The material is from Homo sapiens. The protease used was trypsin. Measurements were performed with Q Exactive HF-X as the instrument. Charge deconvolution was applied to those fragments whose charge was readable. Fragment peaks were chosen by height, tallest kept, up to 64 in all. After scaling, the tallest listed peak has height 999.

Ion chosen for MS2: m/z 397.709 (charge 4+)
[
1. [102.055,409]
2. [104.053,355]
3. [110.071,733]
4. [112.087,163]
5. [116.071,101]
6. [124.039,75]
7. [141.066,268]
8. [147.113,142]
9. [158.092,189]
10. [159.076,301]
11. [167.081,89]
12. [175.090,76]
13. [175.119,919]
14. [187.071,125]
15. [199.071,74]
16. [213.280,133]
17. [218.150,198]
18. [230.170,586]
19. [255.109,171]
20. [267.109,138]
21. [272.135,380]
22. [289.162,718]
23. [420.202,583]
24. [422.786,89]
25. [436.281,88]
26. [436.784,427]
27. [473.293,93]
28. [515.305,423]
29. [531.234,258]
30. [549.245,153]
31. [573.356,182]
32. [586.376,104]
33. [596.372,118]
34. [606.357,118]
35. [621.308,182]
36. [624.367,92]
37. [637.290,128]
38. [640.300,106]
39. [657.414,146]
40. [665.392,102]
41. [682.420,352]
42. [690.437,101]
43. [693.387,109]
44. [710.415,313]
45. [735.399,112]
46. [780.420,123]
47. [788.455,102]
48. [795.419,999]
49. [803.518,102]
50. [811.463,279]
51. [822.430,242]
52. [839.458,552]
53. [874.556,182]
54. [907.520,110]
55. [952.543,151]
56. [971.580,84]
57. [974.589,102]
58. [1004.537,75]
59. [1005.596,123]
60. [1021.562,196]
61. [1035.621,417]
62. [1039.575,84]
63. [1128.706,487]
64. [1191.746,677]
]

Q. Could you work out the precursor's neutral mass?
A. Evaluating 4 × (m/z − 1.00728) gives 1586.807 Da.

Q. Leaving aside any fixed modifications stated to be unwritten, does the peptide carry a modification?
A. Affirmative: a TMT 6/10/11-plex tag on K3.

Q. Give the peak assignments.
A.
ion	m/z
immonium E	102.055
immonium M	104.053
immonium H	110.071
immonium R-NH3	112.087
y1-NH3	158.092
y1	175.119
b2-NH3	199.071
whole tag	230.170
y2-NH3	272.135
y2	289.162
y3	420.202
y4-H2O	531.234
y4	549.245
b3	573.356
internal TK[+229.1629]H	596.372
internal K[+229.1629]HE-H2O	606.357
internal K[+229.1629]HE	624.367
a4	682.420
b4-NH3	693.387
b4	710.415
a5	811.463
b5-NH3	822.430
b5	839.458
b6	952.543
b7-H2O	1021.562
b7	1039.575

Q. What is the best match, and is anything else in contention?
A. NTK[+229.1629]HEISEMNR - confident